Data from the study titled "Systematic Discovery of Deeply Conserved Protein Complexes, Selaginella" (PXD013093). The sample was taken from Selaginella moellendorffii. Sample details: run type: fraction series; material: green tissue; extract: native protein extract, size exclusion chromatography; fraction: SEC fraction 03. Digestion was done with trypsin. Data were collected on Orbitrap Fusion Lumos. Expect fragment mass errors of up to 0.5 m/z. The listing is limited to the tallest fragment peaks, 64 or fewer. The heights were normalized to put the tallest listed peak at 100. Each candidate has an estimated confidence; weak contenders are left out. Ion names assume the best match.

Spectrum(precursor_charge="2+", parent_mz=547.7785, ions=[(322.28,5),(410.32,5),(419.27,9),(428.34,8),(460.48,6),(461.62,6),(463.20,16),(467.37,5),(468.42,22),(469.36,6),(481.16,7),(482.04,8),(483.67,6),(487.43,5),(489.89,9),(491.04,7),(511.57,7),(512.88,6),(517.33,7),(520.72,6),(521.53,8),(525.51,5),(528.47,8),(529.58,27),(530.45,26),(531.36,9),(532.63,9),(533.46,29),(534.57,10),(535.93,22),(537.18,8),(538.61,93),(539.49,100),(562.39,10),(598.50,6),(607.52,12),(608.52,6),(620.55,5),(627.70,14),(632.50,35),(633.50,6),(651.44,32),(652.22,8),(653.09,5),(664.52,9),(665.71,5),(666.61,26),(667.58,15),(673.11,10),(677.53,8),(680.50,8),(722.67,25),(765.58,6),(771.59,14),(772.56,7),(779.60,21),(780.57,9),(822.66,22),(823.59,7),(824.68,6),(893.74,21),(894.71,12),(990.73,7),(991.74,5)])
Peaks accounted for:
y5 533.46
y6 +V 632.50
y7 +F 779.60
y8 +N 893.74
b4 463.20
b5 +V 562.39
precursor-H2O++ 538.61
y5 iso1 534.57
y6 iso1 633.50
y7 iso1 780.57
y8 iso1 894.71
Matches:
#1 NSNFVGDTIK | near certain, 99%
Formula: C47H75N13O17 | Theoretical neutral mass: 1093.5404 Da | Precursor mass error: +1.9 ppm